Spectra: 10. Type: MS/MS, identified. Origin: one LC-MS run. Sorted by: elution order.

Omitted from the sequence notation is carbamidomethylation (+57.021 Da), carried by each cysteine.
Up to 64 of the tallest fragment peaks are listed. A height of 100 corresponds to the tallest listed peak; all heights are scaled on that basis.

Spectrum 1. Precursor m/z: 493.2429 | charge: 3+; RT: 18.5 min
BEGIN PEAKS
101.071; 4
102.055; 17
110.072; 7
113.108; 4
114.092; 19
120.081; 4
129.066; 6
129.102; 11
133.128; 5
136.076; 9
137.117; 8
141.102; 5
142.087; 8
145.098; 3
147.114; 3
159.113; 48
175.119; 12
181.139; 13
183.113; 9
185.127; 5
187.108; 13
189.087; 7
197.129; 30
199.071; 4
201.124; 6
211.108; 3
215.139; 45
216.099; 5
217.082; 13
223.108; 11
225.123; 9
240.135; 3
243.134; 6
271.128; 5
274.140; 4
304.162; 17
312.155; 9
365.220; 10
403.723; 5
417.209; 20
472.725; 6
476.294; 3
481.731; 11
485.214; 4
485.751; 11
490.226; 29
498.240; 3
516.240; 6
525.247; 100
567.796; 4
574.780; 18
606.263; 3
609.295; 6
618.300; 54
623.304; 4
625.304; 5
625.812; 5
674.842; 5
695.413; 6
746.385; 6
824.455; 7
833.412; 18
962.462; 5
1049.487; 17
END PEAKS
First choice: ELSVSESQKGEER, probability 0.99
Explained intensity: 71%; Bond coverage: 10 of 12; Source protein: Histidine protein methyltransferase 1 homolog (METTL18, O95568)
Identified fragments: 101.071: Imm-Q, 102.055: a1, 159.113: internal-SV-CO, 175.119: y1, 183.113: internal-LS-H2O, 187.108: internal-SV, 189.087: internal-SE-CO, 199.071: internal-SE-H2O, 201.124: internal-LS, 215.139: a2, 216.099: internal-SQ, 217.082: internal-SE, 225.123: b2-H2O, 243.134: b2, 274.140: internal-SVS, 304.162: y2, 312.155: b3-H2O, 417.209: y7(2+), 472.725: y8-H2O(2+), 481.731: y8(2+), 485.751: b9-H2O(2+), 490.226: y4, 516.240: y9-H2O(2+), 525.247: y9(2+), 574.780: y10(2+), 609.295: y11-H2O(2+), 618.300: y11(2+), 674.842: y12(2+), 746.385: y6, 833.412: y7, 962.462: y8, 1049.487: y9

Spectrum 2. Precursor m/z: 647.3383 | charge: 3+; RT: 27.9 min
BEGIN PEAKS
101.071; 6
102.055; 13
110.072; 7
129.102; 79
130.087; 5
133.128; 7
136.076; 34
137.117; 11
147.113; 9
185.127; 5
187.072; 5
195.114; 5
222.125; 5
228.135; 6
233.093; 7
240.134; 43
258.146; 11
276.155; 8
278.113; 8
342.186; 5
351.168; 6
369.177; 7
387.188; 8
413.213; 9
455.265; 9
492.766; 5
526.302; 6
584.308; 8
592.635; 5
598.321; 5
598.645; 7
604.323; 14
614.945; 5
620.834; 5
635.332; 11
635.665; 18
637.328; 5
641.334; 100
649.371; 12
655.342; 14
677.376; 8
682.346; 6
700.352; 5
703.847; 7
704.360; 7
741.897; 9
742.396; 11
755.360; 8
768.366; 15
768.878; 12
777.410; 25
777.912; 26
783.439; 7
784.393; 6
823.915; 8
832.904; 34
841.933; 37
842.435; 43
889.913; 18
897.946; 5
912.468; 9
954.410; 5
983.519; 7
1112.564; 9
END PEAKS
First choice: EKEAELKEAEKELHEK, probability 0.99
Explained intensity: 64%; Bond coverage: 15 of 15
Identified fragments: 102.055: a1, 110.072: Imm-H, 129.102: y1-H2O, 130.087: y1-NH3, 147.113: y1, 240.134: b2-H2O, 258.146: b2, 276.155: y2, 369.177: b3-H2O, 387.188: b3, 413.213: y3, 526.302: y4, 604.323: y15(3+), 620.834: y10(2+), 637.328: y5-H2O, 641.334: parent-H2O(3+), 655.342: y5, 677.376: y11(2+), 682.346: b6-H2O, 700.352: b6, 741.897: y12(2+), 742.396: y12(2+)+i, 777.410: y13(2+), 777.912: y13(2+)+i, 783.439: y6, 823.915: b14-H2O(2+), 841.933: y14(2+), 842.435: y14(2+)+i, 912.468: y7, 983.519: y8, 1112.564: y9

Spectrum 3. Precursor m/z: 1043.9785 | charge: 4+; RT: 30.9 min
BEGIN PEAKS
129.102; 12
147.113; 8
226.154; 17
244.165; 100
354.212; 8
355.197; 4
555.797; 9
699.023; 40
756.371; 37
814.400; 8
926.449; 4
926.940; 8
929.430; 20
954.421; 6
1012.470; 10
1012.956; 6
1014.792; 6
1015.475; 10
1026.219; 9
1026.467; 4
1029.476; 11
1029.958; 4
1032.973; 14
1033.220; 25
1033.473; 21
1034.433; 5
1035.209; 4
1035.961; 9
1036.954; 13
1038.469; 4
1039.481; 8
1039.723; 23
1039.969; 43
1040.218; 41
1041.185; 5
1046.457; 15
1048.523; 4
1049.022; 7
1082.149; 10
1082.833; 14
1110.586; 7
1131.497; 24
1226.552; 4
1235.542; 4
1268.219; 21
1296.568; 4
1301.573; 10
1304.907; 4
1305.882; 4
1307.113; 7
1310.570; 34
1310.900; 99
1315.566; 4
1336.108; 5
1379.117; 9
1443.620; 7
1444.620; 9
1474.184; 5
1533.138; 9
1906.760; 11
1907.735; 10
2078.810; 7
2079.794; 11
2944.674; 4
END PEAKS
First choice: (ac)-STEAQRVDDSPSTSGGSSDGDQRESVQQEPEREQVQPK, probability 0.90
Explained intensity: 66%; Bond coverage: 11 of 37; Source protein: Ubiquitin-conjugating enzyme E2 E2 (UBE2E2, Q96LR5)
Identified fragments: 129.102: y1-H2O, 147.113: y1, 226.154: y2-H2O, 244.165: y2, 354.212: y3-H2O, 355.197: y3-NH3, 555.797: y9(2+), 699.023: y17(3+), 756.371: y19(3+), 814.400: b7, 929.430: b8, 1014.792: y28(3+), 1026.467: b9-H2O, 1039.481: parent-H2O(4+), 1039.723: parent-NH3(4+), 1039.969: parent-NH3(4+)+i, 1040.218: parent-NH3(4+)+2i, 1082.149: y30(3+), 1110.586: y9, 1131.497: b10, 1226.552: y21-NH3(2+), 1307.113: y23(2+), 1310.570: b36(3+), 1310.900: b36(3+)+i, 1315.566: b12, 1379.117: y25(2+), 1906.760: b19, 2078.810: b21

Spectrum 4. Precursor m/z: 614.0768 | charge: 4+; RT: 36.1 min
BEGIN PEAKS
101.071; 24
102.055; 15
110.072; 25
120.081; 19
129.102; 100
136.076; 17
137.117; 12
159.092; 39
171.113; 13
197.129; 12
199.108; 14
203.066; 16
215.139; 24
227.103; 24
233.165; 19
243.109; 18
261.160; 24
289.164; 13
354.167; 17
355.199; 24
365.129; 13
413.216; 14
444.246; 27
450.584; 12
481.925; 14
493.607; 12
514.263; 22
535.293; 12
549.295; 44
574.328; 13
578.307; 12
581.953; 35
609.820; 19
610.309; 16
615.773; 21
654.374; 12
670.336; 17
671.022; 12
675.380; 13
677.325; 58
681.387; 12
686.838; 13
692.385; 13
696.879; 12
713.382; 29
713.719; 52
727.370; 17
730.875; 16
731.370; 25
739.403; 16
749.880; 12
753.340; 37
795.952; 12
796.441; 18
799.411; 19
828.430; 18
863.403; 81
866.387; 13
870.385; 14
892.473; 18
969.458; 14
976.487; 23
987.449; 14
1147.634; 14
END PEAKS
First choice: KSDIPEKPKTPQQLWYTHEK, probability 0.90
Explained intensity: 44%; Bond coverage: 9 of 19; Source protein: Nucleolar transcription factor 1 (UBTF, P17480)
Identified fragments: 101.071: Imm-Q, 102.055: Imm-E, 110.072: Imm-H, 129.102: y1-H2O, 136.076: Imm-Y, 159.092: Imm-W, 199.108: b2-NH3, 355.199: internal-PEK, 413.216: y3, 444.246: b4, 450.584: b12(3+), 514.263: y4, 609.820: parent-NH3(4+), 670.336: b6, 675.380: b12(2+), 677.325: y5, 739.403: b13(2+), 795.952: b14(2+), 828.430: y13(2+), 863.403: y6, 892.473: y14(2+), 976.487: y7

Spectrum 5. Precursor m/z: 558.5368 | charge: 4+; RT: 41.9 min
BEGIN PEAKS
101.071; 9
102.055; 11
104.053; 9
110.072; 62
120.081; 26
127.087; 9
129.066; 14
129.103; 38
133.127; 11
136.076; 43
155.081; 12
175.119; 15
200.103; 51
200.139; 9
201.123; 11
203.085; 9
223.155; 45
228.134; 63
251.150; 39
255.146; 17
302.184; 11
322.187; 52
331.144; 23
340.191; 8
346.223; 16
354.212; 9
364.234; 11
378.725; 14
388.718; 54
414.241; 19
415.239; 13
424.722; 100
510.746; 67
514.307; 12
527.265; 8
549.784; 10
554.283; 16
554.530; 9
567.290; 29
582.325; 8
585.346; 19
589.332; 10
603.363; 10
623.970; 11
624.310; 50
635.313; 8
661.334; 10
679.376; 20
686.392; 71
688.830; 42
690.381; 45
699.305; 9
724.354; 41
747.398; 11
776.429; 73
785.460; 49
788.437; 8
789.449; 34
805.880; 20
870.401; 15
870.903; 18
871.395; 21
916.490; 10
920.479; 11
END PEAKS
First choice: HIIKEYAENIGDGRSPEFR, probability 0.99
Explained intensity: 52%; Bond coverage: 13 of 18; Source protein: Beta-catenin-like protein 1 (CTNNBL1, Q8WYA6)
Identified fragments: 102.055: Imm-E, 110.072: Imm-H, 120.081: Imm-F, 136.076: Imm-Y, 175.119: y1, 200.139: internal-NI-CO, 223.155: a2, 228.134: internal-NI, 251.150: b2, 302.184: b5-H2O(2+), 322.187: y2, 346.223: b3-H2O, 364.234: b3, 424.722: y7(2+), 510.746: y9(2+), 549.784: b9(2+), 554.283: parent-NH3(4+), 554.530: parent-NH3(4+)+i, 567.290: y10(2+), 603.363: b5-H2O, 624.310: y11(2+), 635.313: y5, 688.830: y12(2+), 724.354: y13(2+), 805.880: y14(2+), 870.401: y15(2+), 870.903: y15(2+)+i

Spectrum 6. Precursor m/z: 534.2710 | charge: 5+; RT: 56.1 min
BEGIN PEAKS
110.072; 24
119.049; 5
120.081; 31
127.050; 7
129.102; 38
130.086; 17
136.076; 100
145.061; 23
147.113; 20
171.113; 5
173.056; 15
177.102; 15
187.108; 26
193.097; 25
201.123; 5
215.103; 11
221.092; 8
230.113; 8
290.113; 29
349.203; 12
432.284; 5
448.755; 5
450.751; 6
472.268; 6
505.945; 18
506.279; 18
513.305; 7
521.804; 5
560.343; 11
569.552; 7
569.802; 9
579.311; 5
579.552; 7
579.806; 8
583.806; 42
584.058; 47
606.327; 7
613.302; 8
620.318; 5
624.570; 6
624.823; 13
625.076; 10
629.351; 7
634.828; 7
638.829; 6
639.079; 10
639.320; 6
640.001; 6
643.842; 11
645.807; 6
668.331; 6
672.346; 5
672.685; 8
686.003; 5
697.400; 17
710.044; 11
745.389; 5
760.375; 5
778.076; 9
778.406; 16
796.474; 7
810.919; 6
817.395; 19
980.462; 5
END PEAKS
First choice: N(deam)GYGFINRNDTKEDVFVHQTAIK, probability 0.98
Explained intensity: 60%; Bond coverage: 14 of 22
Identified fragments: 110.072: Imm-H, 120.081: Imm-F, 129.102: y1-H2O, 130.086: y1-NH3, 136.076: Imm-Y, 145.061: a2, 147.113: y1, 173.056: b2, 187.108: internal-DV-CO, 193.097: internal-GY-CO, 215.103: internal-DV, 221.092: internal-GY, 230.113: internal-QT, 349.203: y6(2+), 432.284: y4, 472.268: y8(2+), 505.945: y13(3+), 506.279: y13(3+)+i, 521.804: y9(2+), 560.343: y5, 579.311: y10(2+), 634.828: y11-H2O(2+), 643.842: y11(2+), 672.346: y17(3+), 672.685: y17(3+)+i, 697.400: y6, 710.044: y18(3+), 778.076: y20(3+), 778.406: y20(3+)+i, 796.474: y7

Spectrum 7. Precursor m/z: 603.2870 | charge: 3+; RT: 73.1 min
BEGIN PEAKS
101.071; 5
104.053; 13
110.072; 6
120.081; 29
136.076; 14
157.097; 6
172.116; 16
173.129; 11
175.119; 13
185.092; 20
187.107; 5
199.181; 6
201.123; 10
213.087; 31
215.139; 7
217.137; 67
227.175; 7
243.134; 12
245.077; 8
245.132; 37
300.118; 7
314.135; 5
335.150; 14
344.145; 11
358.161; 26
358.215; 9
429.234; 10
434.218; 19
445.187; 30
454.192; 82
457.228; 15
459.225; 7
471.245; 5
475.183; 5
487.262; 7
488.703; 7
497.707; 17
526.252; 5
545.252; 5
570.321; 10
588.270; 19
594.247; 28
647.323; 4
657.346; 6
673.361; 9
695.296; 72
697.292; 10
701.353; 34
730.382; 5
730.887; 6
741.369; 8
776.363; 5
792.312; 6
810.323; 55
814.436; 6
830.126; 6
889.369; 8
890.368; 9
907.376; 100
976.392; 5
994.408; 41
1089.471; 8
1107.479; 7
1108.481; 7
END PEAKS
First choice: MIIEDVLSPDTCVCR, probability 0.99
Explained intensity: 82%; Bond coverage: 12 of 14; Source protein: G-patch domain and KOW motifs-containing protein (GPKOW, Q92917)
Identified fragments: 104.053: Imm-M, 157.097: internal-SP-CO, 173.129: internal-LS-CO, 175.119: y1, 185.092: internal-SP, 199.181: internal-II-CO, 201.123: internal-LS, 213.087: internal-PD, 215.139: internal-IE-CO, 217.137: a2, 227.175: internal-II, 243.134: internal-IE, 245.077: internal-ED, 245.132: b2, 300.118: internal-SPD, 314.135: internal-PDT, 335.150: y2, 344.145: internal-EDV, 358.161: internal-IED, 358.215: b3, 434.218: y3, 445.187: y7-H2O(2+), 454.192: y7(2+), 457.228: internal-IEDV, 471.245: internal-IIED, 487.262: b4, 488.703: y8-H2O(2+), 497.707: y8(2+), 594.247: y4, 673.361: a6, 695.296: y5, 701.353: b6, 792.312: y6-H2O, 810.323: y6, 814.436: b7, 889.369: y7-H2O, 890.368: y7-H2O+i, 907.376: y7, 976.392: y8-H2O, 994.408: y8, 1089.471: y9-H2O

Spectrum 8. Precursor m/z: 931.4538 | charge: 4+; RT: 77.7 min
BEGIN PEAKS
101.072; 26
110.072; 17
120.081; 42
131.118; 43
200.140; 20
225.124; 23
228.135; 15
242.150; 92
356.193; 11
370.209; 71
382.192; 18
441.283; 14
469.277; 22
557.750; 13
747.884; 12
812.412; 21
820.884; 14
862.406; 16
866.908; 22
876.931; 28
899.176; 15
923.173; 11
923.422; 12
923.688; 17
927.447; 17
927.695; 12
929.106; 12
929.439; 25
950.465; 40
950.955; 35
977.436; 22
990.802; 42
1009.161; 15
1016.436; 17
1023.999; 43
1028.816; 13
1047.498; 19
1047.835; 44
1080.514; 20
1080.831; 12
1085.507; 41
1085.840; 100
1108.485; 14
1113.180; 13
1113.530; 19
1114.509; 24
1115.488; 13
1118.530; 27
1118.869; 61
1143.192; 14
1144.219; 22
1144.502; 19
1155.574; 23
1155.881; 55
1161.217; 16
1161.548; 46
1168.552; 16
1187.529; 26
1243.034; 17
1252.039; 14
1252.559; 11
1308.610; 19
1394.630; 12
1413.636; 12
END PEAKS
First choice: LQQVNGLGQGLIQSAGKDCDVQGLEHDMEEINAR, probability 0.90
Explained intensity: 56%; Bond coverage: 13 of 33; Source protein: Microtubule-actin cross-linking factor 1, isoforms 6/7 (MACF1, O94854)
Identified fragments: 101.072: Imm-Q, 110.072: Imm-H, 225.124: b2-NH3, 228.135: internal-GLG, 242.150: b2, 356.193: internal-QQV, 370.209: b3, 441.283: a4, 469.277: b4, 557.750: y9(2+), 820.884: y14(2+), 862.406: y7, 929.106: y25(3+), 929.439: y25(3+)+i, 977.436: y8, 990.802: y27(3+), 1047.498: y29(3+), 1047.835: y29(3+)+i, 1085.507: y30(3+), 1085.840: y30(3+)+i, 1108.485: y19(2+), 1114.509: y9, 1118.530: y31(3+), 1118.869: y31(3+)+i, 1155.574: b22(2+), 1161.217: y32(3+), 1161.548: y32(3+)+i, 1187.529: y21(2+), 1243.034: y22-NH3(2+), 1413.636: y12

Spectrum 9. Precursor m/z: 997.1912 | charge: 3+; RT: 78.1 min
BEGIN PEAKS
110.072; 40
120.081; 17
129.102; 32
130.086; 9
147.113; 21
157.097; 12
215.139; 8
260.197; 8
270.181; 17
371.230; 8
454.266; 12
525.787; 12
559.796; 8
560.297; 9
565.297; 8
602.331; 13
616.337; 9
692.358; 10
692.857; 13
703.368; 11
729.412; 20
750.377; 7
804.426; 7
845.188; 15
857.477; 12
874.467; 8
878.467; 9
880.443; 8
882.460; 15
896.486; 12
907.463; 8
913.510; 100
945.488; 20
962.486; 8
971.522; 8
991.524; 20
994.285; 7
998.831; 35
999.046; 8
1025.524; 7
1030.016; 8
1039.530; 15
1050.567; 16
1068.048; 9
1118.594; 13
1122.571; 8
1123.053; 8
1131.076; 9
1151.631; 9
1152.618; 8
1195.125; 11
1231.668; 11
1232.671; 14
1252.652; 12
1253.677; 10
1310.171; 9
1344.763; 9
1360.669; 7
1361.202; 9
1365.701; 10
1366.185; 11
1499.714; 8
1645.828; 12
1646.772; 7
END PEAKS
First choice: GVLTTEKQNFLLFDMTTHPLTNNNIK, probability 0.99
Explained intensity: 71%; Bond coverage: 19 of 25; Source protein: Golgi phosphoprotein 3 (GOLPH3, Q9H4A6)
Identified fragments: 110.072: Imm-H, 120.081: Imm-F, 129.102: a2, 130.086: y1-NH3, 147.113: y1, 157.097: b2, 215.139: internal-LT, 260.197: y2, 270.181: b3, 371.230: b4, 454.266: b5-H2O, 525.787: y9(2+), 559.796: b10(2+), 560.297: b10(2+)+i, 602.331: y5, 616.337: b11(2+), 692.358: y12(2+), 692.857: y12(2+)+i, 703.368: y6, 729.412: b7, 857.477: b8, 896.486: y8-NH3, 907.463: y23(3+), 913.510: y8, 971.522: b9, 991.524: parent-NH3(3+), 1030.016: b18-H2O(2+), 1050.567: y9, 1118.594: b10, 1122.571: y19-NH3(2+), 1131.076: y19(2+), 1151.631: y10, 1195.125: y20(2+), 1231.668: b11, 1232.671: b11+i, 1252.652: y11, 1310.171: y22(2+), 1344.763: b12, 1360.669: y23(2+), 1365.701: b24(2+), 1645.828: y14

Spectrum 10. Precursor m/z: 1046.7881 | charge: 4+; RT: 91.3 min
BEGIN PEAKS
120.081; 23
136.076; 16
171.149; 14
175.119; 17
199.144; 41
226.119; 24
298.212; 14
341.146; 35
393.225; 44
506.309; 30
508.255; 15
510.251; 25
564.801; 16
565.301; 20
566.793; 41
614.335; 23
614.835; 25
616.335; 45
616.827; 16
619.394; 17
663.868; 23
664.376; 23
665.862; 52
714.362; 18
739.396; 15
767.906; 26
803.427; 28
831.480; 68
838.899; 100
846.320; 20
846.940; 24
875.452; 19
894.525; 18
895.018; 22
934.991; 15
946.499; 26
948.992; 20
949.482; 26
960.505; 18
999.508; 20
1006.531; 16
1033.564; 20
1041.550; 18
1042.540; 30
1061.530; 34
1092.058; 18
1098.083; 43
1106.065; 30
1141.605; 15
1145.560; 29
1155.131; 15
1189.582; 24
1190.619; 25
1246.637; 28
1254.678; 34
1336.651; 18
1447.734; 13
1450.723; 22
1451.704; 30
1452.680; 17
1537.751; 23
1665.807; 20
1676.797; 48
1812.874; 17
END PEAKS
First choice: VVVPPKELVLAGKDAAAEYDELAEPQDFQDDPDIIAFR, probability 0.90
Explained intensity: 44%; Bond coverage: 15 of 37; Source protein: Dynactin subunit 4 (DCTN4, Q9UJW0)
Identified fragments: 120.081: Imm-F, 136.076: Imm-Y, 171.149: a2, 175.119: y1, 199.144: b2, 226.119: internal-PQ, 298.212: b3, 341.146: internal-PQD, 393.225: y3, 506.309: y4, 619.394: y5, 831.480: y7, 838.899: y14(2+), 894.525: b18(2+), 946.499: y8, 1033.564: b20(2+), 1042.540: parent-NH3(4+), 1061.530: y9, 1098.083: b21(2+), 1189.582: y10, 1254.678: b24(2+), 1336.651: y11, 1676.797: y14

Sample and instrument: Species sampled: Homo sapiens. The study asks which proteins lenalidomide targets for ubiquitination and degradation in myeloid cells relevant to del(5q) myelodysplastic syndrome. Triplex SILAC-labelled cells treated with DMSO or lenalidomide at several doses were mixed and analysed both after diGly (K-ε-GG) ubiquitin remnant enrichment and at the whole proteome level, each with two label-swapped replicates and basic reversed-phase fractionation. Sample conditions: extract: whole proteome; method: triplex SILAC (light/medium/heavy), basic reversed-phase fractionation, Q Exactive; silac mix: light DMSO, medium lenalidomide 1 uM, heavy lenalidomide 10 uM; fraction: 05. Enzyme used for proteolysis: trypsin. MS/MS fragmentation: HCD.